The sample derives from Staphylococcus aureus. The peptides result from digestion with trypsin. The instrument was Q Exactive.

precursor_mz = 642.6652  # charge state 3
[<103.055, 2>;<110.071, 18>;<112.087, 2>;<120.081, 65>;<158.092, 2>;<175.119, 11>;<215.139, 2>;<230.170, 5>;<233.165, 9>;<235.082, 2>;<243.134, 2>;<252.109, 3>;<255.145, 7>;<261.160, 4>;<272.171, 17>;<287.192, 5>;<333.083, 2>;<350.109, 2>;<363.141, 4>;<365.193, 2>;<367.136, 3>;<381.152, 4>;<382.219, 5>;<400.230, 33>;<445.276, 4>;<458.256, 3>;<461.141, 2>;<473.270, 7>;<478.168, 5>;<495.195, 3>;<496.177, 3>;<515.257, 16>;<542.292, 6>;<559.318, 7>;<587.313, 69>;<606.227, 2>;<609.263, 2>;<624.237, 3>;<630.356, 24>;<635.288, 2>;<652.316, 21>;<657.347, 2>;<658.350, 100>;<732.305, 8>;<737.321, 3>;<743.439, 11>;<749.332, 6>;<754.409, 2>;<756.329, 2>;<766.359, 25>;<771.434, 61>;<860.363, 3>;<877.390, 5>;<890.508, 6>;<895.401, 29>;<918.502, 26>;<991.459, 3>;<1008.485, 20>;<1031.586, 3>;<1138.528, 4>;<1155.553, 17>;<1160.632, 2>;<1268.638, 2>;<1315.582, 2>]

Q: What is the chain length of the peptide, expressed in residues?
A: Length: 14 residues.

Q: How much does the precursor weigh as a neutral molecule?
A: The expression (m/z − 1.00728) × 3 evaluates to 1924.974 Da.

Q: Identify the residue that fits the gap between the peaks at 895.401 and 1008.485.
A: Observed difference: 113.084. Matching residue: leucine or isoleucine (L/I). Residue mass: 113.084.

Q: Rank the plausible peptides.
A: (tmt)-GWNALFIENHDQPR - 0.99

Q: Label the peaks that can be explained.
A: 175.119 y1; 272.171 y2; 400.230 y3; 515.257 y4; 652.316 y5; 766.359 y6; 895.401 y7; 1008.485 y8; 1155.553 y9; 1268.638 y10; 287.192 b1; 473.270 b2; 587.313 b3; 658.350 b4; 771.434 b5; 918.502 b6; 1031.586 b7; 1160.632 b8; 158.092 y1-NH3; 255.145 y2-NH3; 382.219 y3-H2O; 635.288 y5-NH3; 749.332 y6-NH3; 877.390 y7-H2O; 991.459 y8-NH3; 1138.528 y9-NH3; 754.409 b5-NH3; 445.276 a2; 559.318 a3; 630.356 a4; 743.439 a5; 890.508 a6; 215.139 int(IE-CO); 233.165 int(LF-CO); 243.134 int(IE); 252.109 int(NH); 261.160 int(LF); 363.141 int(ENH-H2O); 367.136 int(NHD); 381.152 int(ENH); 495.195 int(NHDQ); 496.177 int(ENHD); 110.071 imm(H); 112.087 imm(R-NH3); 120.081 imm(F); 230.170 tag ion

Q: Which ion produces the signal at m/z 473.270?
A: The ion b2 accounts for m/z 473.270: the first 2 residues (GW), charge 1+.